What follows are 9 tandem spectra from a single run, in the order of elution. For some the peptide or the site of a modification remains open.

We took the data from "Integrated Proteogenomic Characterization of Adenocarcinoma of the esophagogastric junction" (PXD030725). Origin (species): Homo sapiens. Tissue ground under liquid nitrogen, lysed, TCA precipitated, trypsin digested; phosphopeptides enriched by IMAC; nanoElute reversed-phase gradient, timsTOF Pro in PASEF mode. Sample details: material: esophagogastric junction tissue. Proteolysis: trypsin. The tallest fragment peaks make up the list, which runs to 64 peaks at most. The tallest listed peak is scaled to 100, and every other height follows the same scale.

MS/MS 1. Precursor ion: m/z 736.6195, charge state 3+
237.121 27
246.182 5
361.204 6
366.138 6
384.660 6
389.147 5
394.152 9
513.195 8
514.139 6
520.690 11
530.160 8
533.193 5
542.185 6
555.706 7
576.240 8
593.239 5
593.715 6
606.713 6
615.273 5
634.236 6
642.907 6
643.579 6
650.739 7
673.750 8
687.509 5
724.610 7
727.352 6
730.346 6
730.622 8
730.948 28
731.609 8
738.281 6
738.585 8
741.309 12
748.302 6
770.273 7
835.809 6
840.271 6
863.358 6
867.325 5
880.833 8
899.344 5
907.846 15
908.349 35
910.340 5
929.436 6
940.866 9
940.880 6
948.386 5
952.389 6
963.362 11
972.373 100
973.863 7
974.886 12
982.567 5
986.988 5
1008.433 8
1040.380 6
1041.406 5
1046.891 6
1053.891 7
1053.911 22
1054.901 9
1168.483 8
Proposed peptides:
#1 TYEGMM(+15.99)HSSC(+57.02)QQEMMDVK, uncertain, 45%
#2 TYEGM(+15.99)MHSSC(+57.02)QQEMMDVK, uncertain, 45%
These differ only in where the modification sits.
Protein: Acyl-protein thioesterase 1 (LYPLA1, O75608) | Position in protein: 202-219
Fragment annotation, taking the likeliest candidate: 246.18 (y2), 361.20 (y3), 1008.43 (y8), 1168.48 (y9), 907.85 (y15^2+), 972.37 (y16^2+), 1053.91 (y17^2+), 1040.38 (b9), 520.69 (b9^2+), 863.36 (y7-NH3), 576.24 (y9-NH3^2+), 899.34 (y15-NH3^2+), 963.36 (y16-H2O^2+), 237.12 (a2), 730.62 (precursor-H2O^3+), 730.95 (precursor-NH3^3+), 389.15 (internal QEM)

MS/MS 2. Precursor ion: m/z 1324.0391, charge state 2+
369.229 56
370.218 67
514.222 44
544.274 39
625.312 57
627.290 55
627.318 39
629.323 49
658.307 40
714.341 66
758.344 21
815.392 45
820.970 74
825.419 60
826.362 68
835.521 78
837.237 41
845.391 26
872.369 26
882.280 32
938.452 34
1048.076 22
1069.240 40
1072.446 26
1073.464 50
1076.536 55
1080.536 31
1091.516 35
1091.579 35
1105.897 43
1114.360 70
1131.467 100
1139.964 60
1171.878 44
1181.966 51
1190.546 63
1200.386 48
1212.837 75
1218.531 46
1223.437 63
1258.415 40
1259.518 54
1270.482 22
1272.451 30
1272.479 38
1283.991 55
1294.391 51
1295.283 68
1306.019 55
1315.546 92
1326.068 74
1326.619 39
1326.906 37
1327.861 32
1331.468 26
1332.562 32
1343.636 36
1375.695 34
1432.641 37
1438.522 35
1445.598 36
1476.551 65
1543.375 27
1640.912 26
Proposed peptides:
#1 AGEQQLSEPEDMEMEAGDTDDPPR, probable, 90%
Bond coverage: 8 of 23 | Protein: Ubiquitin carboxyl-terminal hydrolase 7 (USP7, Q93009) | Position in protein: 12-35
Fragment annotation: 369.23 (y3), 872.37 (y8), 1072.45 (y10), 1332.56 (y12), 1131.47 (y20^2+), 514.22 (b5), 627.32 (b6), 714.34 (b7), 1315.55 (b12), 826.36 (b8-NH3)

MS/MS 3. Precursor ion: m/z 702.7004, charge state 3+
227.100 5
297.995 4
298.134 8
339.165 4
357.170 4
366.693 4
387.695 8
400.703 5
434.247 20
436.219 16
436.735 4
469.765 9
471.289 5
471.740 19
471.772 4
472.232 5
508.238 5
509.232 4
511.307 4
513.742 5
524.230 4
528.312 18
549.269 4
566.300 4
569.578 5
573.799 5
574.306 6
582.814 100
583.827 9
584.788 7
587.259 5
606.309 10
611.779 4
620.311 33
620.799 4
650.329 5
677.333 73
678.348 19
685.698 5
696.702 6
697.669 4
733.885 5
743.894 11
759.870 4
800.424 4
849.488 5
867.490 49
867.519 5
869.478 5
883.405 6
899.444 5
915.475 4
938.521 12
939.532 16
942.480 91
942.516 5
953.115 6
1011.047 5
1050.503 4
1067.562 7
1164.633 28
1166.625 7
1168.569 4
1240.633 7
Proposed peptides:
#1 SHPQGLGPPAPEAPELGGPGLK, probable, 90%
Bond coverage: 10 of 21 | Protein: Dual oxidase 2 (DUOX2, Q9NRD8) | Position in protein: 975-996
Fragment annotation: 471.29 (y5), 528.31 (y6), 867.49 (y9), 434.25 (y9^2+), 938.52 (y10), 469.77 (y10^2+), 1067.56 (y11), 582.81 (y12^2+), 743.89 (y16^2+), 620.31 (b6), 677.33 (b7), 387.70 (b8^2+), 436.22 (b9^2+), 942.48 (b10), 471.74 (b10^2+), 1168.57 (b12), 584.79 (b12^2+), 574.31 (y12-NH3^2+), 696.70 (precursor-H2O^3+), 227.10 (internal PE), 524.23 (internal PEAPE)

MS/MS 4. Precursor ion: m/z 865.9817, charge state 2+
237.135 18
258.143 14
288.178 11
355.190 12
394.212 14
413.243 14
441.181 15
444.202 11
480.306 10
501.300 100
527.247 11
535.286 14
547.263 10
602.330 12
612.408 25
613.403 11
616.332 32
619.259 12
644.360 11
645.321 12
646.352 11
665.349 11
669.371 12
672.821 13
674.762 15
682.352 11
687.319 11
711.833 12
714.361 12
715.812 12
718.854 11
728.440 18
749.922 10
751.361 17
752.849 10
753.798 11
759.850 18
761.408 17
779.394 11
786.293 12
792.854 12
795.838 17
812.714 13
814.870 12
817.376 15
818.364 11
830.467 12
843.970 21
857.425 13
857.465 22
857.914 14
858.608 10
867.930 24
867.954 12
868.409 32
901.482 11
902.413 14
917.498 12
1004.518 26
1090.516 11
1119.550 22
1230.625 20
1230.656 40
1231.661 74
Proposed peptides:
#1 KGSLLIDSSTIDPAVSK, probable, 90%
Bond coverage: 6 of 16 | Protein: 3-hydroxyisobutyrate dehydrogenase, mitochondrial (HIBADH, P31937) | Position in protein: 125-141
Fragment annotation: 501.30 (y5), 616.33 (y6), 830.47 (y8), 917.50 (y9), 1004.52 (y10), 1119.55 (y11), 612.41 (b6), 901.48 (b9), 1230.66 (b12), 857.47 (precursor-NH3^2+), 258.14 (internal GSL)

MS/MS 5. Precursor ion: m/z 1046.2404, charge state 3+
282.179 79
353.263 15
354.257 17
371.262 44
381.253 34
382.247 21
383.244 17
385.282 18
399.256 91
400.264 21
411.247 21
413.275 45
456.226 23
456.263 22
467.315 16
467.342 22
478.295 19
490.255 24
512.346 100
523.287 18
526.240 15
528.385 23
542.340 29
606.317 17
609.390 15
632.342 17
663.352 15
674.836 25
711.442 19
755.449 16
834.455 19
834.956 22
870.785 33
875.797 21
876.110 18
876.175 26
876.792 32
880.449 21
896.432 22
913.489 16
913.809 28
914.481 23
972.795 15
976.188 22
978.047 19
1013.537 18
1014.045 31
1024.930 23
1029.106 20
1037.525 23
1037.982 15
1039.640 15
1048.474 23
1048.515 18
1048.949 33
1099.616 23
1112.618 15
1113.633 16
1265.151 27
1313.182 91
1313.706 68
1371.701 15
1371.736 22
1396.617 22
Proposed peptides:
#1 VLSVLPGSGMGIAVSTPSTQKPLVFGAMVHR, uncertain, 60%
Fragment annotation: 411.25 (y3), 834.46 (y15^2+), 978.05 (y18^2+), 1013.54 (y19^2+), 1313.18 (y26^2+), 399.26 (b4), 512.35 (b5), 609.39 (b6), 282.18 (b3-H2O), 381.25 (b4-H2O), 371.26 (a4), 413.28 (internal LSVL), 834.96 (y15^2+ M+1), 1014.05 (y19^2+ M+1)

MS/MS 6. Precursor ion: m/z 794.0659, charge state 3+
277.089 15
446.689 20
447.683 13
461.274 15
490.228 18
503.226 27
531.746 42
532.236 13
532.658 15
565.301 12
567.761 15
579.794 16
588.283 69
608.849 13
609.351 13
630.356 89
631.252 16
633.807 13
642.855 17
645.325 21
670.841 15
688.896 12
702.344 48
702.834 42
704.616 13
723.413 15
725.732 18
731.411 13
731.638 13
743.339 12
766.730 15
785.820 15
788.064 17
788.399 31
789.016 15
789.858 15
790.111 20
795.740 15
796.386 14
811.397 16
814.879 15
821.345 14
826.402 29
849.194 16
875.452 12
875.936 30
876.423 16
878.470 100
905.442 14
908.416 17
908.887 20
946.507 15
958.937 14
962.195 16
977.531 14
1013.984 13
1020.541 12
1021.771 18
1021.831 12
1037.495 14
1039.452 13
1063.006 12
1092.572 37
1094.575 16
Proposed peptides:
#1 HM(+15.99)QHENVIGLLDVFTPASSLR, probable, 90%
Bond coverage: 9 of 20 | Protein: Mitogen-activated protein kinase 13 (MAPK13, O15264) | Position in protein: 78-98
Fragment annotation: 630.36 (y6), 731.41 (y7), 878.47 (y8), 977.53 (y9), 1092.57 (y10), 446.69 (b7^2+), 503.23 (b8^2+), 531.75 (b9^2+), 588.28 (b10^2+), 702.34 (b12^2+), 875.94 (b15^2+), 788.06 (precursor-H2O^3+), 788.40 (precursor-NH3^3+)

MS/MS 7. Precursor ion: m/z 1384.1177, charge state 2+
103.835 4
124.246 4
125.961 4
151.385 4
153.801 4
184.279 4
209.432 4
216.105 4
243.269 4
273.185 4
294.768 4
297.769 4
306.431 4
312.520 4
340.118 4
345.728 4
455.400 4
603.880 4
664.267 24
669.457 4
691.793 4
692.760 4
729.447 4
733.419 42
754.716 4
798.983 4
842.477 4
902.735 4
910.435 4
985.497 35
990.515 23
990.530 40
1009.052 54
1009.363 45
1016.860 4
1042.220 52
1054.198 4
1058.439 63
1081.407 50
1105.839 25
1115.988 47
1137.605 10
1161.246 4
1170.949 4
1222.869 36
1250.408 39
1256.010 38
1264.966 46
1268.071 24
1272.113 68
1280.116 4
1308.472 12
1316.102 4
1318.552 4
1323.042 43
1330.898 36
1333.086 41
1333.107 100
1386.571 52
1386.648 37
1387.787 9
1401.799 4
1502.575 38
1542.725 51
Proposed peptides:
#1 YEDSQQEEAQYGAMFQEQLMTLK, uncertain, 60%
#2 HDSC(+57.02)AYDYLEVRDGHSESSTLIGR, outside chance, 5%
More than one sequence is compatible with the scan.
Fragment annotation, taking the likeliest candidate: 733.42 (y6), 990.53 (y8), 1137.61 (y9), 1009.36 (b8), 1542.73 (y13-NH3)

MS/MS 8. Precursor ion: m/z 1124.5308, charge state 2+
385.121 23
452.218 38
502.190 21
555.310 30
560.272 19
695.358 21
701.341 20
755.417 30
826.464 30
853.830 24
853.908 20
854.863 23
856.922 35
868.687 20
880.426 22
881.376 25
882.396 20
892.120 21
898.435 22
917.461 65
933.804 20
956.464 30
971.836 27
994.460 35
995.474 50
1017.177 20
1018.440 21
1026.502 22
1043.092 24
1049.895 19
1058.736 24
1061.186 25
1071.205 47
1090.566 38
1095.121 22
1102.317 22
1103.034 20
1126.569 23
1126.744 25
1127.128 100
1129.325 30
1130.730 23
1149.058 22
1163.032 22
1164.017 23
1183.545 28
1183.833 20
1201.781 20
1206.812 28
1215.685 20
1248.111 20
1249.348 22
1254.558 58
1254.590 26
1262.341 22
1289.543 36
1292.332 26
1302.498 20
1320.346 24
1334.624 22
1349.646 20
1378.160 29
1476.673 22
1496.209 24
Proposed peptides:
#1 LFC(+57.02)DPTFLPENDSLFYNR, favoured, 65%
Fragment annotation: 452.22 (y3), 1254.59 (y10), 856.92 (y14^2+), 881.38 (b7), 994.46 (b8), 1334.62 (b11), 695.36 (y5-NH3), 1349.65 (y11-H2O)

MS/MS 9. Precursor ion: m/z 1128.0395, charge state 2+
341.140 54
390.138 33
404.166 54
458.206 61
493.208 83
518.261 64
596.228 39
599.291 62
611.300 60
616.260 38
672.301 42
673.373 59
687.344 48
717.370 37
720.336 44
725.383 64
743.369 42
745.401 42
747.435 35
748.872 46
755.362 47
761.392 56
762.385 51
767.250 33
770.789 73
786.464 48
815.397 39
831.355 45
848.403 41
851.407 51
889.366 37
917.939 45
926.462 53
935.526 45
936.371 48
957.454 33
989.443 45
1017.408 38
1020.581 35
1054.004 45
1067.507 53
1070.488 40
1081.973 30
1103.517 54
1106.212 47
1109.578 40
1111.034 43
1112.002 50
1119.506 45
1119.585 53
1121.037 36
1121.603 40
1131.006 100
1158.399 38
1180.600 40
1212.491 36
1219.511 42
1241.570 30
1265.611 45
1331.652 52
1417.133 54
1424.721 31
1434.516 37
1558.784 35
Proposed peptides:
#1 GSSATPDQSLMC(+57.02)SFLQLIGDK, probable, 90%
Bond coverage: 6 of 20 | Protein: FYVE, RhoGEF and PH domain-containing protein 2 (FGD2, Q7Z6J4) | Position in protein: 537-557
Fragment annotation: 786.46 (y7), 1020.58 (y9), 1180.60 (y10), 1424.72 (y12), 926.46 (y16^2+), 616.26 (b7), 831.36 (b9), 917.94 (y16-NH3^2+), 1119.51 (precursor-NH3^2+)